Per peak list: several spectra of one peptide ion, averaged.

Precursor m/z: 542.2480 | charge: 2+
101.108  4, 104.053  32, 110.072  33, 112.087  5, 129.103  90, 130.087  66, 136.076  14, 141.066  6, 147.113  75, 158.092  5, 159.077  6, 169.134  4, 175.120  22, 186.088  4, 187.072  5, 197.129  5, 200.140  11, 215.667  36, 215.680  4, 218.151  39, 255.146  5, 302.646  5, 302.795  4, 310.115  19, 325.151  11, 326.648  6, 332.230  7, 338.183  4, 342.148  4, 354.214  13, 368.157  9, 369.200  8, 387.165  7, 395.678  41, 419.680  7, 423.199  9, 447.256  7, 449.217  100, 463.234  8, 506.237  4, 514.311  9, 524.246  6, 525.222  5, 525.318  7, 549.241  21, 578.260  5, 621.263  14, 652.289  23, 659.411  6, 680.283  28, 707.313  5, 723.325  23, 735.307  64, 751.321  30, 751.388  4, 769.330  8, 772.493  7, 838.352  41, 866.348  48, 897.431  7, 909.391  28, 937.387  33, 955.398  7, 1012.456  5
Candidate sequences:
* ADYRDNMAK, firm
PTMs: none
Molecular formula: C44H70N14O16S
Cleavages seen: 7 of 8
From protein: Glutaredoxin 2 (grxB, P0AC59)
Protein's organism: Escherichia coli
Residues whose order the peaks leave open: Y3-R4
Peaks accounted for: 449.217 -> y7(2+); 129.103 -> y1-18; 147.113 -> y1; 130.087 -> y1-17; 735.307 -> b6; 866.348 -> b7; 838.352 -> a7; 218.151 -> y2; 937.387 -> b8; 104.053 -> imm. M; 909.391 -> a8; 549.241 -> int(YRDN); 136.076 -> imm. Y; 621.263 -> b5; 200.140 -> y2-18; 368.157 -> b6(2+); 463.234 -> y4; 897.431 -> y7; 159.077 -> a2; 112.087 -> imm. R-17; 187.072 -> b2; 707.313 -> a6; 1012.456 -> y8; 578.260 -> y5; 506.237 -> b4; 101.108 -> imm. K

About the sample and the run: Source organism: Escherichia coli. Dissociation method: HCD.